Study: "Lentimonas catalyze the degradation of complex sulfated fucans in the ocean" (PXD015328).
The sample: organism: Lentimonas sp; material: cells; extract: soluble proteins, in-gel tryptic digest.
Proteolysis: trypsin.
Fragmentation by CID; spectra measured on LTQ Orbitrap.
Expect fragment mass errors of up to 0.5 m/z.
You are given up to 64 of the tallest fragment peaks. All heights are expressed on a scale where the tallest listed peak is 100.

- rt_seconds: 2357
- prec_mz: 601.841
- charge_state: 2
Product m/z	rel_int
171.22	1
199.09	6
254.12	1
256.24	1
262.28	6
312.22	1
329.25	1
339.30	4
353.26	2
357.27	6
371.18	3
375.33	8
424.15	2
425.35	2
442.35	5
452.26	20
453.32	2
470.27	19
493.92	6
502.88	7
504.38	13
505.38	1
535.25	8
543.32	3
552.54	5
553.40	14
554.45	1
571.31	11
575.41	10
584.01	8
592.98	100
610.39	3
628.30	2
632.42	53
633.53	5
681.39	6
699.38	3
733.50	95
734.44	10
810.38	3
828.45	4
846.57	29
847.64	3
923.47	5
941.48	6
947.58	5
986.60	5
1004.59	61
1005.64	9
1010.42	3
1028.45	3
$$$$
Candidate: VVGTITGAEISR (99%)
Modifications: none; Molecular formula: C51H91N15O18; Calculated monoisotopic mass: 1201.6667 Da; Share of listed intensity explained: 89%; Bond coverage: 10 of 11; Neutral mass: 1201.667 Da
What each peak is: 262.28 = y2, 375.33 = y3, 504.38 = y4, 575.41 = y5, 632.42 = y6, 733.50 = y7, 846.57 = y8, 947.58 = y9, 1004.59 = y10, 502.88 = y10++, 552.54 = y11++, 199.09 = b2, 256.24 = b3, 470.27 = b5, 571.31 = b6, 699.38 = b8, 941.48 = b10, 986.60 = y10-H2O, 339.30 = b4-H2O, 452.26 = b5-H2O, 553.40 = b6-H2O, 610.39 = b7-H2O, 681.39 = b8-H2O, 171.22 = a2, 442.35 = a5, 592.98 = p-H2O++, 505.38 = y4 13C, 554.45 = b6-H2O 13C, 633.53 = y6 13C, 734.44 = y7 13C, 847.64 = y8 13C, 1005.64 = y10 13C